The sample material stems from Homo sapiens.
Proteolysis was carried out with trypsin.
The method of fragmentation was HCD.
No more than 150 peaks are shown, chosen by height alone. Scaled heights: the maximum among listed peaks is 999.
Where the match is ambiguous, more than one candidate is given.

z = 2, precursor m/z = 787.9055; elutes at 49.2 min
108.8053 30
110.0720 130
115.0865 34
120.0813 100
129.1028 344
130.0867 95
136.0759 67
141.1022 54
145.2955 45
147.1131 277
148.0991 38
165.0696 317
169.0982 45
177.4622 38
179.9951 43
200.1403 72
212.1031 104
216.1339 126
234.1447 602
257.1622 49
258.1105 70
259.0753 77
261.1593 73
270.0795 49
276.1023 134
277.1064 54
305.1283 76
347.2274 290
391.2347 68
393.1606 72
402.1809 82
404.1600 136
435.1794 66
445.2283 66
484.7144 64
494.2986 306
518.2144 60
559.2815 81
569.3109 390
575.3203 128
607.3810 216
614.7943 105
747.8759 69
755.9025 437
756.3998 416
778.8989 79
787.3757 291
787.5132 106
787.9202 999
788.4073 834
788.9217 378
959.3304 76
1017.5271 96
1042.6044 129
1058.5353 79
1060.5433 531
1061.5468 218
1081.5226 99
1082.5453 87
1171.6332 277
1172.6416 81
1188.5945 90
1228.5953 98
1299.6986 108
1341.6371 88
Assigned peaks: 110.0720 Imm-H, 120.0813 Imm-F, 129.1028 y1-H2O, 130.0867 y1-NH3, 147.1131 y1, 212.1031 b2-CH4SO, 216.1339 y2-H2O, 234.1447 y2, 258.1105 int. QE, 259.0753 b2-NH3, 261.1593 int. LF, 276.1023 b2, 277.1064 b2 isotope, 347.2274 y3, 404.1600 b3, 435.1794 b7++, 484.7144 b8++, 494.2986 y4, 607.3810 y5, 614.7943 b10++, 755.9025 precursor-CH4SO++, 756.3998 precursor-CH4SO++ isotope, 778.8989 precursor-H2O++, 1042.6044 y9, 1081.5226 b9, 1171.6332 y10, 1172.6416 y10 isotope, 1228.5953 b10, 1299.6986 y11, 1341.6371 b11
Candidates, best first:
#1 M(+15.99)QQEAQHVLFLSK: secure
Calculated monoisotopic mass: 1573.7923 Da | Explained intensity: 47% | Protein's organism: Homo sapiens | Precursor neutral mass: 1573.796 Da